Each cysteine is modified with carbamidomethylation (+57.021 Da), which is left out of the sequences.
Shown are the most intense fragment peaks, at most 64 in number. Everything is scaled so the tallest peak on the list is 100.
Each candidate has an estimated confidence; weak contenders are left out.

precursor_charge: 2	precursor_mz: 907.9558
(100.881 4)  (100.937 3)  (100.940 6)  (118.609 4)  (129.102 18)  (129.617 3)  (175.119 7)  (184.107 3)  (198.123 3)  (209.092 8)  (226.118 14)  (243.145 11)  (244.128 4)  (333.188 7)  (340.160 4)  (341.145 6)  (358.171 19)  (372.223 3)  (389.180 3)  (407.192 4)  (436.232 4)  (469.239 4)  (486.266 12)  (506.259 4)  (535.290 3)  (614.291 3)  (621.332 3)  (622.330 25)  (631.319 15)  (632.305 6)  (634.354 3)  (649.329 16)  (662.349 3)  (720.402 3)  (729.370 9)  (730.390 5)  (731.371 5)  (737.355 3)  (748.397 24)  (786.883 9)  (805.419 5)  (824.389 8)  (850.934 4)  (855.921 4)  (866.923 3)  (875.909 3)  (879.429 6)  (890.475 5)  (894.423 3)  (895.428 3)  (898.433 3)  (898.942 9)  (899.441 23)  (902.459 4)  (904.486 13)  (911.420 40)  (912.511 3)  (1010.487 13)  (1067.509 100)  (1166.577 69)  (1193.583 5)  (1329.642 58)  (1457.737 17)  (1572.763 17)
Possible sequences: {"NKDKYVGVSSDSVGGFR": 0.99}
Theoretical neutral mass: 1813.8959 Da; Precursor mass error: +0.6 ppm; Bonds covered: 13 of 16; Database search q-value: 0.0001; Protein: Clathrin interactor 1 (CLINT1, Q14677); Protein positions: 155-171; Protein's organism: Homo sapiens; Precursor neutral mass: 1813.897 Da; Order not fixed by the main ion series: S12-V13, G14-F16
Peak identities: 175.119 is y1, 226.118 is b2-17, 243.145 is b2, 244.128 is int(KD), 340.160 is b3-18, 341.145 is b3-17, 358.171 is b3, 372.223 is int(KDK), 407.192 is int(DKY), 436.232 is y4, 469.239 is b4-17, 486.266 is b4, 506.259 is int(DKYV), 535.290 is int(KDKY), 621.332 is a5, 622.330 is y6, 631.319 is b5-18, 632.305 is b5-17, 649.329 is b5, 720.402 is a6, 729.370 is y14(2+), 730.390 is b6-18, 731.371 is b6-17, 737.355 is y7, 748.397 is b6, 786.883 is y15(2+), 805.419 is b7, 824.389 is y8, 850.934 is y16(2+), 898.942 is parent-18(2+), 899.441 is parent-17(2+), 904.486 is b8, 911.420 is y9, 1010.487 is y10, 1067.509 is y11, 1166.577 is y12, 1193.583 is b11, 1329.642 is y13, 1457.737 is y14, 1572.763 is y15

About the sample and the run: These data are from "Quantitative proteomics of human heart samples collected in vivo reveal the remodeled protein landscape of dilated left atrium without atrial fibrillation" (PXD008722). Sample species: Homo sapiens. Sample details: material: right atrium biopsy; clinical group: mitral valve regurgitation; fraction: 10. Digestion enzyme: trypsin. Fragment spectra were generated by HCD and measured on Q Exactive.